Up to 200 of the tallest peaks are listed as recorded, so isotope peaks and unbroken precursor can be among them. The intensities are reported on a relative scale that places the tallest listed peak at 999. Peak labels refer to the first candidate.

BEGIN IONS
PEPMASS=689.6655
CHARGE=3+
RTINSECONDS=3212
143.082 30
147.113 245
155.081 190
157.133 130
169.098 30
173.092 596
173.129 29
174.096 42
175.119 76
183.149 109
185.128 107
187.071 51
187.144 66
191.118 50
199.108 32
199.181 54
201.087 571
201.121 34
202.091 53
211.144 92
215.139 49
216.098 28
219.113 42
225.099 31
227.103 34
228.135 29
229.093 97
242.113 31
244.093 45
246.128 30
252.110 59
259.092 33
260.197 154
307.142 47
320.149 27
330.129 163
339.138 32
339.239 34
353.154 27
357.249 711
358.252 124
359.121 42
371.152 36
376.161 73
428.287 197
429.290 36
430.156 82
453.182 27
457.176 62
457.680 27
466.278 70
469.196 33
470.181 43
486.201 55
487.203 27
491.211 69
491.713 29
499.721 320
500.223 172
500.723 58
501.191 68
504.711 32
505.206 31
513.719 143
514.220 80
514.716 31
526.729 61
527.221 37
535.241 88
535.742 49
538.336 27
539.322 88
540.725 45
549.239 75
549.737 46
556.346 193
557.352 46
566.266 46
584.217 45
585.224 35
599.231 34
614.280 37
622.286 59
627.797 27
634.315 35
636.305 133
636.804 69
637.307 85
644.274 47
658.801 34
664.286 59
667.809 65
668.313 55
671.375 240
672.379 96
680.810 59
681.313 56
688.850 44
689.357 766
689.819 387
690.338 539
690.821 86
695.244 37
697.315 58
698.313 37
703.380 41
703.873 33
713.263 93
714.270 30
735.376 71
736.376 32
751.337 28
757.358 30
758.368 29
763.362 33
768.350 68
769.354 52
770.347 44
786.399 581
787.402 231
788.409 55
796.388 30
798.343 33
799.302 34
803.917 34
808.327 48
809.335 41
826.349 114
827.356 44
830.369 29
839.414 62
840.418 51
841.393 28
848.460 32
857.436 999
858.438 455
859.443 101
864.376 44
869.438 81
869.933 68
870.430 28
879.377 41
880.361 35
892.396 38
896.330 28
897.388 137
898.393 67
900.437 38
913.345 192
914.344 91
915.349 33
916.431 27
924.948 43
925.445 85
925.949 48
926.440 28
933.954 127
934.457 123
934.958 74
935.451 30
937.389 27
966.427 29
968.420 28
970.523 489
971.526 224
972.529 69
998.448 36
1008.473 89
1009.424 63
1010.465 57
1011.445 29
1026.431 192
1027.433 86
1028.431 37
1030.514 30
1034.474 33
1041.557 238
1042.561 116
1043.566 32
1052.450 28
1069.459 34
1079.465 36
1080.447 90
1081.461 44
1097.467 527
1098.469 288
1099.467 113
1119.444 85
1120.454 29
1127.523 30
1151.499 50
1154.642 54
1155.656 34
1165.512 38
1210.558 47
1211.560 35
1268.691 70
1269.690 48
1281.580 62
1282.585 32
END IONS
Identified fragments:
147.113 → y1
260.197 → y2
357.249 → y3
428.287 → y4
556.346 → y5
671.375 → y6
786.399 → y7
857.436 → y8
970.523 → y9
1041.557 → y10
1154.642 → y11
1268.691 → y12
703.380 → y13(2+)
803.917 → y15(2+)
869.438 → y16(2+)
933.954 → y17(2+)
201.087 → b2
330.129 → b3
799.302 → b7
913.345 → b8
457.176 → b8(2+)
1026.431 → b9
513.719 → b9(2+)
1097.467 → b10
549.239 → b10(2+)
1210.558 → b11
1281.580 → b12
339.239 → y3-H2O
539.322 → y5-NH3
924.948 → y17-H2O(2+)
925.445 → y17-NH3(2+)
896.330 → b8-NH3
504.711 → b9-H2O(2+)
505.206 → b9-NH3(2+)
1079.465 → b10-H2O
1080.447 → b10-NH3
540.725 → b10-NH3(2+)
173.092 → a2
157.133 → int(LA-CO)
169.098 → int(AP)
183.149 → int(PI-CO)
185.128 → int(LA)
187.071 → int(AD)
211.144 → int(PI)
216.098 → int(DQ-CO)
225.099 → int(SH)
228.135 → int(NL)
244.093 → int(DQ)
252.110 → int(HN)
259.092 → int(EE)
359.121 → int(DDQ)
430.156 → int(ADDQ)
453.182 → int(NSHN)
470.181 → int(MNSH)
174.096 → a2 isotope
202.091 → b2 isotope
358.252 → y3 isotope
429.290 → y4 isotope
457.680 → b8(2+) isotope
514.220 → b9(2+) isotope
549.737 → b10(2+) isotope
557.352 → y5 isotope
672.379 → y6 isotope
787.402 → y7 isotope
788.409 → y7 2nd isotope
858.438 → y8 isotope
859.443 → y8 2nd isotope
869.933 → y16(2+) isotope
870.430 → y16(2+) 2nd isotope
914.344 → b8 isotope
915.349 → b8 2nd isotope
925.949 → y17-NH3(2+) isotope
934.457 → y17(2+) isotope
934.958 → y17(2+) 2nd isotope
971.526 → y9 isotope
972.529 → y9 2nd isotope
1027.433 → b9 isotope
1028.431 → b9 2nd isotope
1042.561 → y10 isotope
1043.566 → y10 2nd isotope
1098.469 → b10 isotope
1099.467 → b10 2nd isotope
1155.656 → y11 isotope
1211.560 → b11 isotope
1269.690 → y12 isotope
1282.585 → b12 isotope
Leading candidate: AEEMNSHNLAIADDQAPIK
Certainty: firm
Formula: C86H139N25O32S
Precursor error: +0.4 ppm
Share of listed intensity explained: 61%
Bonds covered: 16 of 18
Order taken from the database: A1-E2, N5-S6

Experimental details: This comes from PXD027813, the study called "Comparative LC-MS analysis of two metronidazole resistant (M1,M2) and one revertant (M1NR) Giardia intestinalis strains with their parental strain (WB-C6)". The sample originates from Giardia lamblia ATCC 50803. Recorded for this sample: material: trophozoite cells; medium: TYI-S-33; strain: WB-C6; genotype: parental, metronidazole sensitive. Protein cleavage by trypsin. Mass spectrometer Q Exactive Plus, fragmentation HCD.